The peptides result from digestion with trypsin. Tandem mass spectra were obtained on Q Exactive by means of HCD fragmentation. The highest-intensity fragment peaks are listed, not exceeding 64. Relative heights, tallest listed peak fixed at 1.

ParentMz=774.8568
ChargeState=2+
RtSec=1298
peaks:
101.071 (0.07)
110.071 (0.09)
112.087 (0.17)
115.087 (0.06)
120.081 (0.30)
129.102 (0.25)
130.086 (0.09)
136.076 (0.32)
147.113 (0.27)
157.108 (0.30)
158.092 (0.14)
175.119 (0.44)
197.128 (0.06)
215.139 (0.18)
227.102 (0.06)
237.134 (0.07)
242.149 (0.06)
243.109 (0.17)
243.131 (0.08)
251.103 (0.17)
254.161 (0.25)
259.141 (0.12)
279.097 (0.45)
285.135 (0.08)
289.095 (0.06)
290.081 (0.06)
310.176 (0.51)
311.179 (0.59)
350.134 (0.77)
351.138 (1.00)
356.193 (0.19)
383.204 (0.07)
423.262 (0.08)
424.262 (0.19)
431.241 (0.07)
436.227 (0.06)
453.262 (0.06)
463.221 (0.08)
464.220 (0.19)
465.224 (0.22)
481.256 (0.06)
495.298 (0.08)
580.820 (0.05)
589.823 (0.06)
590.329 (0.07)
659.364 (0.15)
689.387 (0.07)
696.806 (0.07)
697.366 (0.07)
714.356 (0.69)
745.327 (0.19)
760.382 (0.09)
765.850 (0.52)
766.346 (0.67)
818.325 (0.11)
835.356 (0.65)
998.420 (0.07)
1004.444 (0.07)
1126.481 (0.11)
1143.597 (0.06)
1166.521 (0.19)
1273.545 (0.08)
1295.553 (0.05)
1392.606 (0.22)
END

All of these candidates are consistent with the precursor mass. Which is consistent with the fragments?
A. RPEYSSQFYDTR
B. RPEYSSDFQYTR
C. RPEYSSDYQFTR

C, RPEYSSDYQFTR.

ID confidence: 0.99
Interpreted peaks:
101.071: immonium Q
112.087: immonium R-NH3
120.081: immonium F
136.076: immonium Y
157.108: y(1)-H2O
158.092: y(1)-NH3
175.119: y(1)
237.134: b(2)-NH3
254.161: b(2)
259.141: y(2)-NH3
383.204: b(3)
696.806: y(11)++
714.356: y(5)
765.850: precursor-H2O++
766.346: precursor-NH3++
818.325: b(7)-NH3
835.356: b(7)
998.420: b(8)
1126.481: b(9)
1166.521: y(9)
1273.545: b(10)
1295.553: y(10)
1392.606: y(11)